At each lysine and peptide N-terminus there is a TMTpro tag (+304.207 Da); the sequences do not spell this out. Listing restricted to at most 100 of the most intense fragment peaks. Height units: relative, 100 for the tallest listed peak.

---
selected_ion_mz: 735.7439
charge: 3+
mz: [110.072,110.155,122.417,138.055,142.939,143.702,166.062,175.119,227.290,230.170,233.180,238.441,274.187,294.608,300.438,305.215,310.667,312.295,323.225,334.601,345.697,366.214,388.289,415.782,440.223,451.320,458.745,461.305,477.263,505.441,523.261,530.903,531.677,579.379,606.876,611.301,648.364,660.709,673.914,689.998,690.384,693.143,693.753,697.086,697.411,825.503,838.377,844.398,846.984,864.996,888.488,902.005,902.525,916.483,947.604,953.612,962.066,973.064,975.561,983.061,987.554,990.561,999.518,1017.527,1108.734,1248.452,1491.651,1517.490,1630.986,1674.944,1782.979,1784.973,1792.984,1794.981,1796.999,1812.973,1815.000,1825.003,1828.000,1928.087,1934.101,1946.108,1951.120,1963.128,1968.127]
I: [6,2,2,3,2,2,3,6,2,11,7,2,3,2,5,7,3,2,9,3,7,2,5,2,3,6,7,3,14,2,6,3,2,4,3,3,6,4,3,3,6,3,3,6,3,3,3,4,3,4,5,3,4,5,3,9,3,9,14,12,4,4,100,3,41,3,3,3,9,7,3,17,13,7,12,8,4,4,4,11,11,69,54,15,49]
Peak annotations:
- 305.215: whole tag
- 345.697: b4^2+
- 440.223: int. GRPE
- 451.320: y1
- 458.745: b6^2+
- 477.263: b2
- 579.379: y2
- 690.384: b4
- 864.996: y9^2+
- 888.488: a6
- 916.483: b6
- 999.518: b7-H3PO4
- 1108.734: y4
- 1630.986: y9-H3PO4
Candidate sequences:
  GDGRPET[+79.9663]PKQK, 99%
Calculated mass: 2204.2136 Da; Bond coverage: 6 of 10; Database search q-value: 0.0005; Taxon: Homo sapiens; Observed mass: 2204.210 Da; Stretches of unproven order: G1-D2, G3-R4, P5-E6, P8-K9

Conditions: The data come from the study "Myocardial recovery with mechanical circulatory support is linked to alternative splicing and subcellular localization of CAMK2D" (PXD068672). The sample comes from Homo sapiens. Sample conditions: material: left ventricular myocardium. The protein sample was treated with trypsin for digestion. Acquired on Q Exactive HF-X. Where isotope peaks gave a fragment's charge, it was converted to its singly charged m/z.